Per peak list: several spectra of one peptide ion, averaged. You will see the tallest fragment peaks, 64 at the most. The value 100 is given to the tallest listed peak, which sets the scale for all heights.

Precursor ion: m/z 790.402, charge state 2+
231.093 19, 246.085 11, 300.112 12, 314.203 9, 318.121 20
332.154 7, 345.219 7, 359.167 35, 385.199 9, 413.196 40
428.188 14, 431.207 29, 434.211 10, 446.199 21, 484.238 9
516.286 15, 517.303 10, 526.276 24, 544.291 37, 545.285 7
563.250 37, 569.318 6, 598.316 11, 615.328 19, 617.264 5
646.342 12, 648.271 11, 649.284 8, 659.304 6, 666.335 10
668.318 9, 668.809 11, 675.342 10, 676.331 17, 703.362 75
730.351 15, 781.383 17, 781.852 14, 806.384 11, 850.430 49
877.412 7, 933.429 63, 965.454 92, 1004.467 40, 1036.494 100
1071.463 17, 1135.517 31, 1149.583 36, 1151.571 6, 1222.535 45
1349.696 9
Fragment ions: 231.093 [b2]; 300.112 [b3-H2O]; 314.203 [int. SLL]; 318.121 [b3]; 345.219 [y3]; 413.196 [b4-H2O]; 431.207 [b4]; 517.303 [y5]; 526.276 [b5-H2O]; 544.291 [b5]; 545.285 [b5 isotope]; 615.328 [b6]; 646.342 [y6]; 666.335 [y13-H2O^2+]; 675.342 [y13^2+]; 703.362 [y7]; 730.351 [b7]; 781.383 [precursor-H2O^2+]; 850.430 [y8]; 877.412 [b8]; 965.454 [y9]; 1036.494 [y10]; 1149.583 [y11]; 1349.696 [y13]
Match: TESLLADFGETAIGR, 99%
Modifications: none
Chemical formula: C68H110N18O25
Theoretical neutral mass: 1578.7890 Da
Intensity explained: 58%
Residues the ladder does not order: T1-E2, T11-A12, I13-R15

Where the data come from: The specimen is from Zea mays. MS/MS fragmentation: CID.